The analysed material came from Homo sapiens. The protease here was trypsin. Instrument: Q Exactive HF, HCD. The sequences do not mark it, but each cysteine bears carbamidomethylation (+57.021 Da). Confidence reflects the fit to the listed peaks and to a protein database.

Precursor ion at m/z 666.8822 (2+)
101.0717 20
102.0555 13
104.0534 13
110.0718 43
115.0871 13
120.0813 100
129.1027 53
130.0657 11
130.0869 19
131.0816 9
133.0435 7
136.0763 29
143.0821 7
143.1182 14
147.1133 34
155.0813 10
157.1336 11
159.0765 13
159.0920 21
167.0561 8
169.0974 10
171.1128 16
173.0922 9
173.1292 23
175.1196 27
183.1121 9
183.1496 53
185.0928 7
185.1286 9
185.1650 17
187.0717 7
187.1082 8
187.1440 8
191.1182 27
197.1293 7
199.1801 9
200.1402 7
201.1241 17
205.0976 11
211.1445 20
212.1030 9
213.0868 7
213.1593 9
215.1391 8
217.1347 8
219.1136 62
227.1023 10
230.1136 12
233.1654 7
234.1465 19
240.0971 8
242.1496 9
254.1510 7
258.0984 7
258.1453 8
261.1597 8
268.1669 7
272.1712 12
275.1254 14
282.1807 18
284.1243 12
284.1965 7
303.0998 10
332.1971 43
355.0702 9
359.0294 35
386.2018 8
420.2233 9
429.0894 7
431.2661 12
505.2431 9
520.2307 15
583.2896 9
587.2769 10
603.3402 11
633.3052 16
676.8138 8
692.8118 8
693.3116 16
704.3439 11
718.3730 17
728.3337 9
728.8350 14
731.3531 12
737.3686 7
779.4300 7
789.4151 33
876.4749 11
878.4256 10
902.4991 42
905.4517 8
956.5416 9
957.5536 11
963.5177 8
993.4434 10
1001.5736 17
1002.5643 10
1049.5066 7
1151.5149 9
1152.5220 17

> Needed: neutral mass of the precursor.
1331.750 Da, the result of (m/z minus 1.00728) times 2.

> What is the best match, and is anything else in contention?
AFLVIADSLQQK, probability 0.99

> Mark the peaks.
imm(F) 120.08, b2 219.11, y1-H2O 129.10, b3 332.20, y8 902.50, y1 147.11, y7 789.42, a2 191.12, imm(Q) 101.07, y1-NH3 130.09, y6 718.37, y9 1001.57, b4 431.27, y5 603.34, y2-NH3 258.15, y3-NH3 386.20, int. VIA 284.20
Likely co-fragmented peptide: KKGPLVFGEPIAASLGTDGTHYWSK (4+), giving y2 234.15, y3 420.22, y4 583.29, y8 993.44, y10 1151.51